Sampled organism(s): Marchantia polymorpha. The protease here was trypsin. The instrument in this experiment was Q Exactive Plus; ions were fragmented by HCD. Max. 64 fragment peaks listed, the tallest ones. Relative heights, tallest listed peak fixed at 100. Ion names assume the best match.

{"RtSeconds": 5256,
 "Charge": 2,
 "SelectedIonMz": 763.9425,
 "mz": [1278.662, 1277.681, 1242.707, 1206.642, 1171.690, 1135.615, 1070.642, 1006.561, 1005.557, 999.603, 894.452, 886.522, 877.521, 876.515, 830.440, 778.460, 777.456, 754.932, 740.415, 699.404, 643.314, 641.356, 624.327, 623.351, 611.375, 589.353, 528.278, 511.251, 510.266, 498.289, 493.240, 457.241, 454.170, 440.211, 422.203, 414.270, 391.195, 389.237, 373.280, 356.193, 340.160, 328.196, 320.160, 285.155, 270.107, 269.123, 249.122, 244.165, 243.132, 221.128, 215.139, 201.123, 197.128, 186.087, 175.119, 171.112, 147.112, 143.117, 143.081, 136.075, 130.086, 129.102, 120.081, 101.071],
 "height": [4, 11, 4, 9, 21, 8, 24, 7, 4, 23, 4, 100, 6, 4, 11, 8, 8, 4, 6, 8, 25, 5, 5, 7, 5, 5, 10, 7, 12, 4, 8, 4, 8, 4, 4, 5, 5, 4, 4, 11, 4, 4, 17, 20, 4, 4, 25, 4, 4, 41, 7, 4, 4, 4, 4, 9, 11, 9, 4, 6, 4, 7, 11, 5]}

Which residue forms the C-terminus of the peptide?
Lysine, K.

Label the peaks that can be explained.
m/z 147.112: y1 +K
m/z 389.237: y3 +LE
m/z 589.353: y5 +SL
m/z 886.522: y8 +PSL
m/z 999.603: y9 +I
m/z 1070.642: y10 +A
m/z 1171.690: y11 +T
m/z 171.112: b2 +GL
m/z 285.155: b3 +N
m/z 356.193: b4 +A
m/z 457.241: b5 +T
m/z 528.278: b6 +A
m/z 641.356: b7 +I
m/z 129.102: y1-H2O
m/z 130.086: y1-NH3
m/z 440.211: b5-NH3
m/z 510.266: b6-H2O
m/z 511.251: b6-NH3
m/z 623.351: b7-H2O
m/z 624.327: b7-NH3
m/z 143.117: a2
m/z 328.196: a4
m/z 754.932: precursor-H2O²⁺
m/z 186.087: int. NA
m/z 201.123: int. SL
m/z 215.139: int. LE-CO
m/z 243.132: int. LE
m/z 498.289: int. PSLSL
m/z 611.375: int. PSLSLL

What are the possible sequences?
{"GLNATAIPSLSLLEK": "very high, 99%"}
Apparently also in the isolation window: TFAAEEVSSMVLIK (2+), giving b2 249.122, b3 320.160, y3 373.280, b4 391.195, y7 777.456, y8 876.515, y9 1005.557